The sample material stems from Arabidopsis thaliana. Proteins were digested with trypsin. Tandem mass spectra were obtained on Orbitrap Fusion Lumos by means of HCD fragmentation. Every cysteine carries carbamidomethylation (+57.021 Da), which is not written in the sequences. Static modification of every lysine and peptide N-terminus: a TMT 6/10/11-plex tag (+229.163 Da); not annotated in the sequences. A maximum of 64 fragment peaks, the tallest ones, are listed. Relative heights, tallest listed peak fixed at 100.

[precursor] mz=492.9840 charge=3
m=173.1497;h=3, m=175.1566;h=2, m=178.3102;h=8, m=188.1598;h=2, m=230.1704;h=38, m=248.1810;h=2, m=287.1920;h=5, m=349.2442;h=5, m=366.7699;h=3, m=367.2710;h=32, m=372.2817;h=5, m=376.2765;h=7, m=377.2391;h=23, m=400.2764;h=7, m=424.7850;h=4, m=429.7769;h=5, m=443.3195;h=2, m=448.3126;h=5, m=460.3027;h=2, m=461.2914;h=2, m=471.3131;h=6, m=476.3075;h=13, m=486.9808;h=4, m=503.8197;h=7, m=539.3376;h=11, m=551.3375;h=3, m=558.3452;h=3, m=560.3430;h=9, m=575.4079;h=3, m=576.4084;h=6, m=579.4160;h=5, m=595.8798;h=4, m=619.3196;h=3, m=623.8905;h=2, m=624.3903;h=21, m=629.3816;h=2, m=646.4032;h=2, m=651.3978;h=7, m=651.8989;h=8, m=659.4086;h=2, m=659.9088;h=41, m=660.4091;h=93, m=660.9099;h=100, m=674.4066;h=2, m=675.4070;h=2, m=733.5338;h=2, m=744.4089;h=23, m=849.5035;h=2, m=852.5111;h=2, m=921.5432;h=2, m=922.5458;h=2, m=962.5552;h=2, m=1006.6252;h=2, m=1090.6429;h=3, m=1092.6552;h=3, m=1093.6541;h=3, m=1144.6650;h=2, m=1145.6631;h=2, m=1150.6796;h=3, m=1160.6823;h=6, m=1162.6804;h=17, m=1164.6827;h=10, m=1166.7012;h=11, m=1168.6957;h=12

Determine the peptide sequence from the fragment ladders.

The precursor's neutral mass is 1475.930 Da, given m/z 492.9840 and charge 3+.

The y ions, taken from the C-terminus, build up from water plus a proton (19.018):
y1 376.2765: +357.2587 = K(+229.16)
y2 733.5338: +357.2573 = K(+229.16)
y ion 1006.6252: +273.0914 = a gap consistent with S + W
From: last y ion; to: whole peptide (MH+); difference: 470.31 = a gap consistent with L/I + Q, after taking off the terminal +229.16

b series, read from the N-terminus, beginning at a proton (1.007):
b1 287.1920: +286.1847 = G with the terminal +229.16
b2 400.2764: +113.0844 = L/I
b3 471.3131: +71.0367 = A
b4 558.3452: +87.0321 = S
b5 629.3816: +71.0364 = A
b6 744.4089: +115.0273 = D
What remains between the final b ion and the whole peptide (MH+, less water)? 714.52 = tentatively K(+229.16) + K(+229.16)

Peptide matched to the spectrum: GLASADKK, computed mass 1475.928 Da. The mass differences alone cannot distinguish L from I.

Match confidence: 0.99
Explained peaks: {"230.1704": "whole tag", "287.1920": "b_1", "367.2710": "y_2^2+", "372.2817": "a_2", "376.2765": "y_1", "400.2764": "b_2", "424.7850": "y_3^2+", "443.3195": "a_3", "460.3027": "y_4^2+", "471.3131": "b_3", "486.9808": "precursor-H2O^3+", "503.8197": "y_5^2+", "539.3376": "y_6^2+", "551.3375": "b_7^2+", "558.3452": "b_4", "595.8798": "y_7^2+", "629.3816": "b_5", "733.5338": "y_2", "744.4089": "b_6", "1006.6252": "y_5"}